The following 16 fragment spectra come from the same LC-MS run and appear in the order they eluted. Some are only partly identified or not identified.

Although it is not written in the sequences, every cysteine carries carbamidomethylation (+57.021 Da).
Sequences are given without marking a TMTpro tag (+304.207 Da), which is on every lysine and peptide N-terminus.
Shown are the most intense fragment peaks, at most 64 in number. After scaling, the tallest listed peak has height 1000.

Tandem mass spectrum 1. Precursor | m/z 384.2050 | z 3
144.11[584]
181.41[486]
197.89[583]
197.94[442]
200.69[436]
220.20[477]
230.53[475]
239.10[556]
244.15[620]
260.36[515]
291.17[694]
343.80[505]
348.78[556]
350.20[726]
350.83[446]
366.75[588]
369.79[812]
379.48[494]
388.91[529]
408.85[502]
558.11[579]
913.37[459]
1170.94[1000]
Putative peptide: no confident match

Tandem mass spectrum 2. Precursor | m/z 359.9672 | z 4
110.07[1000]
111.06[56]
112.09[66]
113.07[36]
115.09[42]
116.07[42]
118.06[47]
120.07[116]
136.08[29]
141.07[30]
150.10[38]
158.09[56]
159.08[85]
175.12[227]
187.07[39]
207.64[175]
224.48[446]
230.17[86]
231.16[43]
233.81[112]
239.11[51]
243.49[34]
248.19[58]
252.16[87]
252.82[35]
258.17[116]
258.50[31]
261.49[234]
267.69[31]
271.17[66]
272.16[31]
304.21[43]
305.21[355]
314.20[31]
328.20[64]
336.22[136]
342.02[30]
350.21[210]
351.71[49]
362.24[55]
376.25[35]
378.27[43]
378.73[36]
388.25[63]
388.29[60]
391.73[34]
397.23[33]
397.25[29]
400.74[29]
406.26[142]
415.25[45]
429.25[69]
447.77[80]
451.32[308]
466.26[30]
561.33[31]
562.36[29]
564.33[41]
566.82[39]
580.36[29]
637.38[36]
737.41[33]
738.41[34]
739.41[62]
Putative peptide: TRHTGEK
Match confidence: 75%
Runners-up: RTHTGEK (confidence 10%)
Another sequence also explains some of the peaks.
Assigned peaks for the first candidate: 110.07 [imm(H)], 112.09 [imm(R-NH3)], 233.81 [b3+++], 305.21 [whole tag], 350.21 [b3++], 378.27 [a1+], 391.73 [b4-H2O++], 400.74 [b4++], 406.26 [b1+], 429.25 [b5++], 451.32 [y1+], 562.36 [y2-H2O+], 580.36 [y2+], 637.38 [y3+]

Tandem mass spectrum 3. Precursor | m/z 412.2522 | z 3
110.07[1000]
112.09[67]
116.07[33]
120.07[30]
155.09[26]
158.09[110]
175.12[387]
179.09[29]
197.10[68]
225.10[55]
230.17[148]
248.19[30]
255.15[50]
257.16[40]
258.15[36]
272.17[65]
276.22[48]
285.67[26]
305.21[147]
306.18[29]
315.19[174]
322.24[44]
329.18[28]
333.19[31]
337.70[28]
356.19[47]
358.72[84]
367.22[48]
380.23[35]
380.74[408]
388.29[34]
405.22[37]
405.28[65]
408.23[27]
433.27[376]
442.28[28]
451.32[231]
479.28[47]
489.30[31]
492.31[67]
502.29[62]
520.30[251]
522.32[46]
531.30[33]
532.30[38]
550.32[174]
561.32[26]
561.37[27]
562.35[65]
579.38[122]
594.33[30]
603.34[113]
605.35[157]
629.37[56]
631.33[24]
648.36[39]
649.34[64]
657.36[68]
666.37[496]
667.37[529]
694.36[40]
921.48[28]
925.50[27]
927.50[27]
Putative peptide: unassigned

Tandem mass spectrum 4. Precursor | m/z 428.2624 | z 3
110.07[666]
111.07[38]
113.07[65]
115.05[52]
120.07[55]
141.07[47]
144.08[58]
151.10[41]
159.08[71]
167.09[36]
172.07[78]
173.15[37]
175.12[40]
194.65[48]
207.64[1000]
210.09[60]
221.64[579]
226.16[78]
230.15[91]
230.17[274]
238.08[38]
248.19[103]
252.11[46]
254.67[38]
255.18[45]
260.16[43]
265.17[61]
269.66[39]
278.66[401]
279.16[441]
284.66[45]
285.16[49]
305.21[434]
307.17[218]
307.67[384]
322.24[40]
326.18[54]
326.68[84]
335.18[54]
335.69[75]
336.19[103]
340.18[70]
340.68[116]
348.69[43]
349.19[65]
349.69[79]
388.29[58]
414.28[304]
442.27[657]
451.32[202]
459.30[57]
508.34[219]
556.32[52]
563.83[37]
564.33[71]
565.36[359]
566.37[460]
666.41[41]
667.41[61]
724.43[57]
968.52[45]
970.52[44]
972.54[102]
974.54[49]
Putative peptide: unassigned

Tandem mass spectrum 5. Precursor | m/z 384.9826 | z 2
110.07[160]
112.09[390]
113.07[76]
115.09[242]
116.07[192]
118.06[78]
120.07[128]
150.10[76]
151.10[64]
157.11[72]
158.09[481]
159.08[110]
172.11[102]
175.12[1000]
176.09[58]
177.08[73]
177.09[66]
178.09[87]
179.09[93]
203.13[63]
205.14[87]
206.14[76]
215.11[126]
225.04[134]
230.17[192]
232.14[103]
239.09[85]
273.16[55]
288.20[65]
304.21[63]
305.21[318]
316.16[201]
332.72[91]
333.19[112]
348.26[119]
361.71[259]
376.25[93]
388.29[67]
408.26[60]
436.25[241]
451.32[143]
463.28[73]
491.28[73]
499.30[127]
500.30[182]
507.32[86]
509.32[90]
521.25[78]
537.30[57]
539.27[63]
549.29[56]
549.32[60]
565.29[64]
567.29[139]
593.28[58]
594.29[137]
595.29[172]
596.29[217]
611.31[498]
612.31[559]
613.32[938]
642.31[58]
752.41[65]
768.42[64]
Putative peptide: none found

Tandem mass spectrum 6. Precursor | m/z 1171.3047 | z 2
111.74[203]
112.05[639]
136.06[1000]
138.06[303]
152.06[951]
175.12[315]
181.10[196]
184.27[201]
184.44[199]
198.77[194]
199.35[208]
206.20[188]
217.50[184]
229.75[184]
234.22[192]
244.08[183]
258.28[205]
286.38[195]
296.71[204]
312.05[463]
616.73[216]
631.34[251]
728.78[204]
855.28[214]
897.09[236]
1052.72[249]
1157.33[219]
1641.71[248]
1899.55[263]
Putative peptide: none found

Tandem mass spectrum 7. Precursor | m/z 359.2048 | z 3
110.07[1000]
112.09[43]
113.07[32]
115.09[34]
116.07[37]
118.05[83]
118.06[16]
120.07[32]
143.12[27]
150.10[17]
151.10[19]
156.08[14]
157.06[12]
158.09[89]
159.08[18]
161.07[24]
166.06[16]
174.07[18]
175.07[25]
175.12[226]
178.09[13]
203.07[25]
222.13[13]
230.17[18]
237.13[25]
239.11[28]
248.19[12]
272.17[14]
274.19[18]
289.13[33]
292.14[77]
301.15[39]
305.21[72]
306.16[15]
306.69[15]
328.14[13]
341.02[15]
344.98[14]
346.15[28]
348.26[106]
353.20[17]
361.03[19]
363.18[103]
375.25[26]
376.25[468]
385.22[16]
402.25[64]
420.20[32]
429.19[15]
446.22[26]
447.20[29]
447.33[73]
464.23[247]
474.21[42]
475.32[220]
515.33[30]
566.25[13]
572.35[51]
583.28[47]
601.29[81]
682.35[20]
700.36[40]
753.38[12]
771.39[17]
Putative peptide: AVHTGMR
Match confidence: 95%
Runners-up: none in contention
Modifications: only the fixed ones
Elemental formula: C39[13C]7H79N13[15N]2O12S
Bond coverage: 6 of 6
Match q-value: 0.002
Order taken from the database: none
Assigned peaks: 110.07 [imm(H)], 112.09 [imm(R-NH3)], 158.09 [y1-NH3+], 159.08 [int(TG)], 175.12 [y1+], 237.13 [int(VH)], 239.11 [int(HT)], 289.13 [y2-NH3+], 292.14 [y5-H2O++], 301.15 [y5++], 305.21 [whole tag], 306.16 [y2+], 306.69 [b3++], 346.15 [y3-NH3+], 348.26 [a1+], 353.20 [precursor-H2O+++], 363.18 [y3+], 376.25 [b1+], 446.22 [y4-H2O+], 447.20 [y4-NH3+], 447.33 [a2+], 464.23 [y4+], 475.32 [b2+], 583.28 [y5-H2O+], 601.29 [y5+], 682.35 [y6-H2O+], 700.36 [y6+]

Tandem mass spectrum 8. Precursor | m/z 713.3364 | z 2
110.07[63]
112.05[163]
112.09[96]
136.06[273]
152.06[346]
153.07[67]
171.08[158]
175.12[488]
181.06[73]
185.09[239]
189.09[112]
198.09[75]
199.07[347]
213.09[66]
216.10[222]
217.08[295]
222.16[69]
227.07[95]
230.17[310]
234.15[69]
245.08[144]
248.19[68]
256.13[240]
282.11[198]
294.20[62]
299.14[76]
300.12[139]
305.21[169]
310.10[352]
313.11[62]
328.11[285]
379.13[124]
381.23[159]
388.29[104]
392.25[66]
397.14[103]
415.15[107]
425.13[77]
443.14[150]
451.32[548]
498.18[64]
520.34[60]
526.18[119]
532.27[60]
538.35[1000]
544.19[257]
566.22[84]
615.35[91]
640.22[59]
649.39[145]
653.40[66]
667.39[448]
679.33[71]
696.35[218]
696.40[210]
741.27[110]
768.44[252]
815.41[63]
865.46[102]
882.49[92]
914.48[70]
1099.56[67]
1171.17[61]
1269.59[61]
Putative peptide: no peptide assigned

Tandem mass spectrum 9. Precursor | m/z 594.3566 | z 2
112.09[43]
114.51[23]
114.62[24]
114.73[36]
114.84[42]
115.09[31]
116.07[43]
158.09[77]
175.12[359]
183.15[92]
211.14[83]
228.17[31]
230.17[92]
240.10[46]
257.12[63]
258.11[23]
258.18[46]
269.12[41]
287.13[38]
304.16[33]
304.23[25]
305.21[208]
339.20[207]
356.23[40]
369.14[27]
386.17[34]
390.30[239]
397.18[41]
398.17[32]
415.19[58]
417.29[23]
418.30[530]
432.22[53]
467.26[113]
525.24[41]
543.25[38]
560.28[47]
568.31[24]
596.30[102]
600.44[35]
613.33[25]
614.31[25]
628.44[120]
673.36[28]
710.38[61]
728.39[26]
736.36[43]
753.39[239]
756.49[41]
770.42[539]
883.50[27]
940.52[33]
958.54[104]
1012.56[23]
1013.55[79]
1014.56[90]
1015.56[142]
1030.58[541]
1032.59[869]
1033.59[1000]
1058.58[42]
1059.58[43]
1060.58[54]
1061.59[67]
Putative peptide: IPLQQER
Match confidence: 95%
Runners-up: none in contention
Modifications: only the fixed ones
Elemental formula: C46[13C]7H91N13[15N]2O15
Bond coverage: 6 of 6
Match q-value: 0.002
Order taken from the database: none
Assigned peaks: 112.09 [imm(R-NH3)], 158.09 [y1-NH3+], 175.12 [y1+], 287.13 [y2-NH3+], 304.16 [y2+], 305.21 [whole tag], 339.20 [int(PLQ)], 386.17 [int(QQE)], 390.30 [a1+], 415.19 [y3-NH3+], 418.30 [b1+], 432.22 [y3+], 467.26 [int(PLQQ)], 543.25 [y4-NH3+], 560.28 [y4+], 596.30 [int(PLQQE)], 600.44 [a3+], 628.44 [b3+], 673.36 [y5+], 753.39 [y6-NH3+], 756.49 [b4+], 770.42 [y6+]

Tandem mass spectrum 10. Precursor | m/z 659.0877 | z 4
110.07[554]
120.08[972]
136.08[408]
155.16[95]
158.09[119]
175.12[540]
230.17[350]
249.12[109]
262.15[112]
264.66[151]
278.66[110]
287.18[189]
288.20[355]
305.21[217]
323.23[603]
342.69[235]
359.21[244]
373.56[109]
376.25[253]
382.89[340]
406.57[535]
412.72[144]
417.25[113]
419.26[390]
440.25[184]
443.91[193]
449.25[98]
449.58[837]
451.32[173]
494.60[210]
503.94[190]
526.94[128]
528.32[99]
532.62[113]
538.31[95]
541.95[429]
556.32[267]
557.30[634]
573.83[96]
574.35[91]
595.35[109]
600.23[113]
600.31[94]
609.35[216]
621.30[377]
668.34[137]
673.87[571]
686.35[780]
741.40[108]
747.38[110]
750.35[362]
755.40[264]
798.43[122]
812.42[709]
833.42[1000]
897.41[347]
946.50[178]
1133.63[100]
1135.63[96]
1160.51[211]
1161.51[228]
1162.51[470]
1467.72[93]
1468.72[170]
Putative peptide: not identified

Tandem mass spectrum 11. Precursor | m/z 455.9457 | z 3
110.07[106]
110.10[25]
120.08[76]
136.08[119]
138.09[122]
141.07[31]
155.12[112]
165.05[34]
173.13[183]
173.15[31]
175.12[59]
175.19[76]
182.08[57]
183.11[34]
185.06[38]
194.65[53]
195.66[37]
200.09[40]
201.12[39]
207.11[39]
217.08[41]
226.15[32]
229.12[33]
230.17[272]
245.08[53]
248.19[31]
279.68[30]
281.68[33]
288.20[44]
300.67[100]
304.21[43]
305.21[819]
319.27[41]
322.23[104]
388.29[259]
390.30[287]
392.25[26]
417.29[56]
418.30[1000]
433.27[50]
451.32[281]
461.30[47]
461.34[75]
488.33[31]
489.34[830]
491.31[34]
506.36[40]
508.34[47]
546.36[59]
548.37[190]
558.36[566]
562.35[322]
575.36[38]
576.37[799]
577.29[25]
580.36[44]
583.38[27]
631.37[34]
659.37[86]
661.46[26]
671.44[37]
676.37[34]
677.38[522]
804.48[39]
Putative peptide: IPVGDEK
Match confidence: 55%
Runners-up: none in contention
Assigned peaks: 281.68 [y2-H2O++], 305.21 [whole tag], 390.30 [a1+], 418.30 [b1+], 451.32 [y1+], 562.35 [y2-H2O+], 580.36 [y2+], 671.44 [b4+], 677.38 [y3-H2O+]

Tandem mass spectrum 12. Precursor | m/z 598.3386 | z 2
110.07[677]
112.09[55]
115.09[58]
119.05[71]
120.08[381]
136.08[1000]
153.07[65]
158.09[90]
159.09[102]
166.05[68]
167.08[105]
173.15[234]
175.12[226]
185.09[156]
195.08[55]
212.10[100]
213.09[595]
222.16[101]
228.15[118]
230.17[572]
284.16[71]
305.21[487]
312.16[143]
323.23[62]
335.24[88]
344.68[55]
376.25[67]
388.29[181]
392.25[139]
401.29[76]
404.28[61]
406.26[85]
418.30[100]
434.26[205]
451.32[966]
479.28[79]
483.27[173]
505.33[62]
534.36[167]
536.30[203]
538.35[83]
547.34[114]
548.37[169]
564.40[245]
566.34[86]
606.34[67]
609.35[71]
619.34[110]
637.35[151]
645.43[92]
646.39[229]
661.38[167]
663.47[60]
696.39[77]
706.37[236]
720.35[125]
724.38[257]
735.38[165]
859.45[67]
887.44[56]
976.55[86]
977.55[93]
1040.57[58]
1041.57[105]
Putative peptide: none found

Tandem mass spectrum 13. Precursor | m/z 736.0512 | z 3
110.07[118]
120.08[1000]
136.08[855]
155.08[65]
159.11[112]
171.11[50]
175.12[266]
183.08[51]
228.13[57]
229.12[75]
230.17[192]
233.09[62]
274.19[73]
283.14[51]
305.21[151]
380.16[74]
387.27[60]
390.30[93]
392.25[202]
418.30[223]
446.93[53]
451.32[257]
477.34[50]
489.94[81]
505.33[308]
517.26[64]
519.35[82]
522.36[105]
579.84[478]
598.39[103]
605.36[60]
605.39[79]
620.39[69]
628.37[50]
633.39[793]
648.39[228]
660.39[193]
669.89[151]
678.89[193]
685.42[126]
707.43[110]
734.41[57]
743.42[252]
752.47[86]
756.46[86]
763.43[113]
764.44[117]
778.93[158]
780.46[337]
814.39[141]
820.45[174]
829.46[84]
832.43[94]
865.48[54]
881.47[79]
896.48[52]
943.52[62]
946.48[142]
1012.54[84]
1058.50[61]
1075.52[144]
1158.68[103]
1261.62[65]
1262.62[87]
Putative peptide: not identified
A peptide near this m/z would explain some peaks: SLQFYSVENGDCLLVR, charge 3, m/z 735.38; its peaks: 175.12 [y1+], 274.19 [y2+], 387.27 [y3+], 505.33 [b2+], 633.39 [b3+], 660.39 [y5+], 780.46 [b4+], 832.43 [y7+], 943.52 [b5+], 946.48 [y8+], 1075.52 [y9+], 1261.62 [y11+]

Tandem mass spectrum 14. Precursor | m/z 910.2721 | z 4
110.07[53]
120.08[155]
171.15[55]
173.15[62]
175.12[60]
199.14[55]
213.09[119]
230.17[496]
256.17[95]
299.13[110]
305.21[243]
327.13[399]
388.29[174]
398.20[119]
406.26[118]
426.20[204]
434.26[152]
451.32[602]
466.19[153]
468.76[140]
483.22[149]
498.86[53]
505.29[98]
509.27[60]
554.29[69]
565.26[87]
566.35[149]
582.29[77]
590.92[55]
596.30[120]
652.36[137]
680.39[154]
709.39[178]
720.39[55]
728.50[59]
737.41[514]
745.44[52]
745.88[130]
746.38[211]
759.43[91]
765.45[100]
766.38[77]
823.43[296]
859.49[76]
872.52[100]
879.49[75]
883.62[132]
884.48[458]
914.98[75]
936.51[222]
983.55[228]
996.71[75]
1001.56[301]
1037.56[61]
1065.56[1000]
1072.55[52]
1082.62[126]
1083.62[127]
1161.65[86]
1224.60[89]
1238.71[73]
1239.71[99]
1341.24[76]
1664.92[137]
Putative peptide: none found
A peptide near this m/z would explain some peaks: GM[Oxidation]SLNLEPDNVGVVVFGNDK, charge 3, m/z 910.15; its peaks: 451.32 [y1+], 509.27 [b2+], 566.35 [y2+], 596.30 [b3+], 680.39 [y3+], 709.39 [b4+], 737.41 [y4+], 823.43 [b5+], 884.48 [y5+], 936.51 [b6+], 983.55 [y6+], 1065.56 [b7+], 1082.62 [y7+], 1238.71 [y9+]

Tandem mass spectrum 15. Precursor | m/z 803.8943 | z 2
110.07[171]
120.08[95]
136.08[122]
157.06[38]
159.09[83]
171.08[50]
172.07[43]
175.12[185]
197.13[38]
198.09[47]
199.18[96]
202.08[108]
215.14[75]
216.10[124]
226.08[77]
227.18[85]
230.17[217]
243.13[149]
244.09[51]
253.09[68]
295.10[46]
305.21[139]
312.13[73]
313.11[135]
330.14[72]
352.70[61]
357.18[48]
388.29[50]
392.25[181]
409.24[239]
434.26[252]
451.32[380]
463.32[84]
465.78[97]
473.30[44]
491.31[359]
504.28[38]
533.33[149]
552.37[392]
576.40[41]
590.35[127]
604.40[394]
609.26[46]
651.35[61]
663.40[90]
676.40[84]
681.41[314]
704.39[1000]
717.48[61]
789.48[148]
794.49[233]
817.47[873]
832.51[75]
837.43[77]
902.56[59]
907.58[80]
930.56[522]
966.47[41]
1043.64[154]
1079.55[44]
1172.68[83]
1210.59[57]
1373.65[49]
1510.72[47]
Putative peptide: not identified
A peptide near this m/z would explain some peaks: EVGNLLLENSQLLETK, charge 3, m/z 803.47; its peaks: 451.32 [y1+], 533.33 [b2+], 552.37 [y2+], 590.35 [b3+], 681.41 [y3+], 704.39 [b4+], 794.49 [y4+], 817.47 [b5+], 907.58 [y5+], 930.56 [b6+], 1043.64 [b7+], 1172.68 [b8+]

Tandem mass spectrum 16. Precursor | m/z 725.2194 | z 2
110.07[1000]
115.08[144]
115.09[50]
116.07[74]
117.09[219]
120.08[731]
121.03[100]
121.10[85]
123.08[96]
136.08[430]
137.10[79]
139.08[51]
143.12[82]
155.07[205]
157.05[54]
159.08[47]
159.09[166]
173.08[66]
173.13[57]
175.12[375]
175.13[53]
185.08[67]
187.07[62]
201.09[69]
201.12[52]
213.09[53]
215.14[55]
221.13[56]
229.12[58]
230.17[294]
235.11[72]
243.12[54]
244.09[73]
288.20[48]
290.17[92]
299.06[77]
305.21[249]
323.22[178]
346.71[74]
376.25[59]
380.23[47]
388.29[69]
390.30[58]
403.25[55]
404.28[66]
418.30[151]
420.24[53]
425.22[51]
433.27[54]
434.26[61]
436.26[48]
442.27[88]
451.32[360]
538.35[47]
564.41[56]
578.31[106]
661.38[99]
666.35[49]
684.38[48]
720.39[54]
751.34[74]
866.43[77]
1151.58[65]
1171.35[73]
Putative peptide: unassigned

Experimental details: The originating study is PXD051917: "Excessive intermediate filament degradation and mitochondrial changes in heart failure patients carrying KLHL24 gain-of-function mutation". The sample was obtained from Homo sapiens. Peptides were generated by digestion with trypsin. Measured on Orbitrap Exploris 480 (HCD).